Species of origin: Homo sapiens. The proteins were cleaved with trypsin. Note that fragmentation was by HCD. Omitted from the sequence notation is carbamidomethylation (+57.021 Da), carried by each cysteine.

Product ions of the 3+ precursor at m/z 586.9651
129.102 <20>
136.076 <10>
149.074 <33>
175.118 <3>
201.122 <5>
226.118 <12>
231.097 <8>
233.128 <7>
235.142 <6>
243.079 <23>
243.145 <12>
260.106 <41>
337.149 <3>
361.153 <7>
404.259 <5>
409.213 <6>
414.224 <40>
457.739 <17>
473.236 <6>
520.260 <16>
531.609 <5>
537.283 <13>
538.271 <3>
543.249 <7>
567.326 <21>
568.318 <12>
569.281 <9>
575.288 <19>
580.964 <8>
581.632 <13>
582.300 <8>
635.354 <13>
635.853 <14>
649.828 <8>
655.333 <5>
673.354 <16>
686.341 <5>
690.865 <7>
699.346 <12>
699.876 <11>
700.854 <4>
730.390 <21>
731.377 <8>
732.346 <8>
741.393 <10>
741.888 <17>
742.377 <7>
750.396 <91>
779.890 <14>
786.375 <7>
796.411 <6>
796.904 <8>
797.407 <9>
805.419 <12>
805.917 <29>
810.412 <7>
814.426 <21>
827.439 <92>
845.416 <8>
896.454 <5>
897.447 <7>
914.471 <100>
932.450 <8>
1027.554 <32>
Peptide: MQTENKISPYYRTK, 99%
Modified residues: none
Theoretical neutral mass: 1757.8771 Da
Intensity explained: 71%
Cleavages seen: 10 of 13
Protein's organism: Homo sapiens
Stretches of unproven order: N5-K6, R12-K14
Identified fragments:
129.102 <20> <y1-H2O>
136.076 <10> <immonium Y>
149.074 <33> <?>
175.118 <3> <?>
201.122 <5> <internal IS>
226.118 <12> <?>
231.097 <8> <internal TE>
233.128 <7> <?>
235.142 <6> <?>
243.079 <23> <b2-NH3>
243.145 <12> <internal NK>
260.106 <41> <b2>
337.149 <3> <?>
361.153 <7> <b3>
404.259 <5> <y3>
409.213 <6> <?>
414.224 <40> <y6²⁺>
457.739 <17> <y7²⁺>
473.236 <6> <internal TENK>
520.260 <16> <?>
531.609 <5> <?>
537.283 <13> <?>
538.271 <3> <?>
543.249 <7> <?>
567.326 <21> <y4>
568.318 <12> <?>
569.281 <9> <?>
575.288 <19> <?>
580.964 <8> <prec-H2O³⁺>
581.632 <13> <?>
582.300 <8> <?>
635.354 <13> <y10²⁺>
635.853 <14> <y10²⁺ 13C>
649.828 <8> <?>
655.333 <5> <?>
673.354 <16> <?>
686.341 <5> <?>
690.865 <7> <y11-H2O²⁺>
699.346 <12> <?>
699.876 <11> <y11²⁺>
700.854 <4> <?>
730.390 <21> <y5>
731.377 <8> <?>
732.346 <8> <?>
741.393 <10> <y12-H2O²⁺>
741.888 <17> <y12-NH3²⁺>
742.377 <7> <?>
750.396 <91> <y12²⁺>
779.890 <14> <?>
786.375 <7> <?>
796.411 <6> <?>
796.904 <8> <?>
797.407 <9> <?>
805.419 <12> <y13-H2O²⁺>
805.917 <29> <y13-NH3²⁺>
810.412 <7> <y6-NH3>
814.426 <21> <y13²⁺>
827.439 <92> <y6>
845.416 <8> <b7>
896.454 <5> <y7-H2O>
897.447 <7> <y7-NH3>
914.471 <100> <y7>
932.450 <8> <b8>
1027.554 <32> <y8>